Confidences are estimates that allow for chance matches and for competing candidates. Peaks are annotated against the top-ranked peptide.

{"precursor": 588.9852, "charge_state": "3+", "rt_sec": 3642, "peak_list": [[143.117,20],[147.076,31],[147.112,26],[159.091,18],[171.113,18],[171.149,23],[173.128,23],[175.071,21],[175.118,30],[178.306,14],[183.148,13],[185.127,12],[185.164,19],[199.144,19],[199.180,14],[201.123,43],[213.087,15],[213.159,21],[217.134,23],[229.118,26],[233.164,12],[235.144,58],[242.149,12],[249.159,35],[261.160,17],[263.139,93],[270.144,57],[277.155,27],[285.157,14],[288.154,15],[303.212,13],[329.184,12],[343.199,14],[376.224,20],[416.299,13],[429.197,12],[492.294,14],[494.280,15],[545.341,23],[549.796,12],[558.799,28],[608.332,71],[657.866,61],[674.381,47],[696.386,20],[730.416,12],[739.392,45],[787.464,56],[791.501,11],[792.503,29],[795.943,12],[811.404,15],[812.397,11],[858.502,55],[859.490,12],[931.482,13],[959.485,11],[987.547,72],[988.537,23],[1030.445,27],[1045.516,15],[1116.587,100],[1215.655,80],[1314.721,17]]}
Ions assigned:
m/z 147.076: a2
m/z 147.112: y1
m/z 171.149: int. VV-CO
m/z 173.128: int. SL-CO
m/z 175.071: b2
m/z 185.127: int. AL
m/z 199.144: int. VV
m/z 201.123: int. SL
m/z 229.118: int. VE
m/z 235.144: int. YV-CO
m/z 249.159: int. LY-CO
m/z 263.139: int. YV
m/z 270.144: b3-H2O
m/z 277.155: int. LY
m/z 288.154: b3
m/z 303.212: y2
m/z 329.184: y5-NH3^2
m/z 376.224: int. LYV
m/z 416.299: y3
m/z 429.197: int. VEEA
m/z 494.280: y8^2
m/z 545.341: y4
m/z 549.796: y9-H2O^2
m/z 558.799: y9^2
m/z 608.332: y10^2
m/z 657.866: y11^2
m/z 674.381: y5
m/z 739.392: y12^2
m/z 787.464: y6
m/z 795.943: y13^2
m/z 858.502: y7
m/z 987.547: y8
m/z 1116.587: y9
m/z 1215.655: y10
m/z 1314.721: y11
Interpretation: SSLYVVEEALEELRK - 99%
Chemical formula: C78H129N19O27 | Calculated monoisotopic mass: 1763.9305 Da | Matched intensity: 72% | Bond coverage: 13 of 14

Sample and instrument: Proteins were cut into peptides with trypsin. Which instrument? Orbitrap Fusion Lumos.